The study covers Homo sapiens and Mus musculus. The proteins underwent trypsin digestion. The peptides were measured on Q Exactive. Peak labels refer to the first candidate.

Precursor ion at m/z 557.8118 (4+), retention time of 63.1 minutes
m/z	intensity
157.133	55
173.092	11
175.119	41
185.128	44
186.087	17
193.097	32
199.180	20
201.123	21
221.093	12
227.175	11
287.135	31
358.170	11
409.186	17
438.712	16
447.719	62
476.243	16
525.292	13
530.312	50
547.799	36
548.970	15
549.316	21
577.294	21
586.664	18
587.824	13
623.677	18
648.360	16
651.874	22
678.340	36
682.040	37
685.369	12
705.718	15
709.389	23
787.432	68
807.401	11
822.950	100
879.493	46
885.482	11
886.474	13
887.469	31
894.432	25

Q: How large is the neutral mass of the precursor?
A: 2227.218 Da, from (m/z − 1.00728) × 4.

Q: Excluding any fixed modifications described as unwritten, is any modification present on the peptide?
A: Negative.

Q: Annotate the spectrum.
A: 175.119 = y1+ +R, 530.312 = y9++, 587.824 = y10++ +D, 651.874 = y11++ +K, 709.389 = y12++ +D, 787.432 = y14++ +GV, 525.292 = y14+++, 822.950 = y15++ +A, 548.970 = y15+++, 879.493 = y16++ +I, 586.664 = y16+++, 648.360 = y18+++ +GQ, 682.040 = y19+++ +T, 705.718 = y20+++ +A, 185.128 = b2+ +IA, 157.133 = a2+, 173.092 = internal AT, 186.087 = internal GQ, 287.135 = internal TGQ, 358.170 = internal ATGQ

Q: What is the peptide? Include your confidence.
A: IATGQIAGVDKDGRPLQPHVR - 0.99

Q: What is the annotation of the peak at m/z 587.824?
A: m/z 587.824 corresponds to y10++, i.e. the last 10 residues (DGRPLQPHVR), charge 2+.

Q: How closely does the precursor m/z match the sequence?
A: Calc. m/z 557.8119, error -0.2 ppm.

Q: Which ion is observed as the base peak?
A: You are looking at y15++ at m/z 822.950, which corresponds to the last 15 residues (AGVDKDGRPLQPHVR), charge 2+.